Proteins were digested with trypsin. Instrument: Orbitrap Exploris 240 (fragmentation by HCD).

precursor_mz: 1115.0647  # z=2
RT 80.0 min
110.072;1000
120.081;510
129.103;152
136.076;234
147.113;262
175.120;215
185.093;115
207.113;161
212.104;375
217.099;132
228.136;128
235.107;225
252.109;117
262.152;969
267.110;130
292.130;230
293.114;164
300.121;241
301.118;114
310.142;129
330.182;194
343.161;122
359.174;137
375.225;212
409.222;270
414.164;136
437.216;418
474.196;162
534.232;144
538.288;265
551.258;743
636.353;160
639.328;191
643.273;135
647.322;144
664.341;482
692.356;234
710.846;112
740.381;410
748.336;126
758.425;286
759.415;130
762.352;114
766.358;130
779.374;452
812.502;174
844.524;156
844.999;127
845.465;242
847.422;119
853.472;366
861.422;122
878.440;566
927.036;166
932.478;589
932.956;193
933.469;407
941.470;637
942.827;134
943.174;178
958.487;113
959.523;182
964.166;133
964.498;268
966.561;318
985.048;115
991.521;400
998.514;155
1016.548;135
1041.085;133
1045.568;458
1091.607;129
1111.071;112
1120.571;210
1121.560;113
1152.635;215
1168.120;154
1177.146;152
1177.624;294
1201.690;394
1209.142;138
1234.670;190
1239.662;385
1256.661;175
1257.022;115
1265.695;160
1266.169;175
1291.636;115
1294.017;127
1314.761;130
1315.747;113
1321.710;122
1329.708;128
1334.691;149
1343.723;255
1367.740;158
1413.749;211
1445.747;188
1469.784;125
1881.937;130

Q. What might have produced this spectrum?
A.
* FSLPSDNTQSWLLTTYLDK [0.99]

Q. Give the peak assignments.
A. 120.081 = imm. F, 129.103 = y(1)-H2O, 136.076 = imm. Y, 147.113 = y(1), 207.113 = a(2), 217.099 = b(2)-H2O, 235.107 = b(2), 300.121 = PSD internal, 330.182 = b(3)-H2O, 375.225 = y(3), 414.164 = PSDN internal, 538.288 = y(4), 639.328 = y(5), 643.273 = PSDNTQ internal, 740.381 = y(6), 853.472 = y(7), 932.478 = y(16)-H2O²⁺, 932.956 = y(16)-NH3²⁺, 941.470 = y(16)²⁺, 966.561 = y(8), 1152.635 = y(9), 1239.662 = y(10), 1367.740 = y(11), 1881.937 = y(16)

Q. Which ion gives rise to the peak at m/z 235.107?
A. The peak at m/z 235.107 belongs to b(2), i.e. the first 2 residues (FS), charge 1+.

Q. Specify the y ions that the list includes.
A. y1, y3, y4, y5, y6, y7, y8, y9, y10, y11 and y16.